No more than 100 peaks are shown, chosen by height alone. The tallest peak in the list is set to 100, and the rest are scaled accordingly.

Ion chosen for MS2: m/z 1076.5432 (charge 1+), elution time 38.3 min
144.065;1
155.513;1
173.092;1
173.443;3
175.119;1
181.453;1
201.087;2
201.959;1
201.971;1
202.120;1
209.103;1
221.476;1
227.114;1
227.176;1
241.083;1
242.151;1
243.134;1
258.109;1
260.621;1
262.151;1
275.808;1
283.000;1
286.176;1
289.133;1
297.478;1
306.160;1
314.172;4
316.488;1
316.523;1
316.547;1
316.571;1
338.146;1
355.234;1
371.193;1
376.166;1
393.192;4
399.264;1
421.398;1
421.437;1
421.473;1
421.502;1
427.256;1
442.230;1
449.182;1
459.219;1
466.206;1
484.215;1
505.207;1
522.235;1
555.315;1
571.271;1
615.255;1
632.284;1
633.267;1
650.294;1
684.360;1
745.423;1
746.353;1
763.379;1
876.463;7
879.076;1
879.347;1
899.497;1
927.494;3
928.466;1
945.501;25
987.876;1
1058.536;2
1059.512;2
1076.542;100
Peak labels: 306.160 y(2) | 393.192 y(3) | 522.235 y(4) | 650.294 y(5) | 763.379 y(6) | 876.463 y(7) | 201.087 b(2) | 314.172 b(3) | 427.256 b(4) | 555.315 b(5) | 684.360 b(6) | 927.494 b(8) | 505.207 y(4)-NH3 | 632.284 y(5)-H2O | 633.267 y(5)-NH3 | 746.353 y(6)-NH3 | 173.092 a(2) | 286.176 a(3) | 399.264 a(4) | 899.497 a(8) | 1058.536 prec-H2O | 1059.512 prec-NH3 | 1076.542 prec | 227.176 internal IL | 242.151 internal LQ | 243.134 internal EI | 258.109 internal QE | 355.234 internal ILQ | 371.193 internal LQE
Peptide call: AEILQESRM
Estimated probability: 99%
Modified residues: none
Precursor error: +2.5 ppm
Cleavages seen: 7 of 8
Source protein: Tubulin-specific chaperone A (TBCA, O75347)
Species: Homo sapiens
Neutral mass: 1075.536 Da
Order not shown by the fragments: A1-E2

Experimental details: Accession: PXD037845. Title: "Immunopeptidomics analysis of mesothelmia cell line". Organism(s): Homo sapiens. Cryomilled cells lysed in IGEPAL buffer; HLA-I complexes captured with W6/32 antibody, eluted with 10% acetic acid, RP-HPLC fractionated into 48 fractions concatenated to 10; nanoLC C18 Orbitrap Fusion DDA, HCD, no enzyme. Digestion protocol: none (no protease). The peptides were measured on Orbitrap Fusion.